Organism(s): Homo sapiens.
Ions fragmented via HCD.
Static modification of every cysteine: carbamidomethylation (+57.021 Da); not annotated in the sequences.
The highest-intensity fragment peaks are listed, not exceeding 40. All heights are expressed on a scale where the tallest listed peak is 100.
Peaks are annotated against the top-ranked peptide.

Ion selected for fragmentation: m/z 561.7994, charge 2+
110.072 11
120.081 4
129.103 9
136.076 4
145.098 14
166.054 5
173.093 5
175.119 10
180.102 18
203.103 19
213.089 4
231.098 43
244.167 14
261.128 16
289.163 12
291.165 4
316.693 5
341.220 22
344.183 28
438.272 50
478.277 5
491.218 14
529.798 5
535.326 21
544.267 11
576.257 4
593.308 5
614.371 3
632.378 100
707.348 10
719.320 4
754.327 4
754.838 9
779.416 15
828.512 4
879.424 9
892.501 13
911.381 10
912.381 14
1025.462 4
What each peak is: y6+ = 632.378, y4+ = 438.272, b2+ = 231.098, b3+ = 344.183, y3+ = 341.220, y5+ = 535.326, a2+ = 203.103, int(LM[Oxidation]) = 261.128, y7+ = 779.416, b4+ = 491.218, y2+ = 244.167, y8+ = 892.501, b8+ = 879.424, y1-H2O+ = 129.103, y6++ = 316.693, p-CH4SO++ = 529.798, b2-H2O+ = 213.089
Leading candidate: TELM[Oxidation]PPPPPK
Match confidence: 99%
Chemical formula: C51H83N11O15S
Backbone bonds with an ion: 7 of 9
From protein: mRNA-capping enzyme (RNGTT, O60942)
Location: 582-591
Organism: Homo sapiens
Precursor neutral mass: 1121.584 Da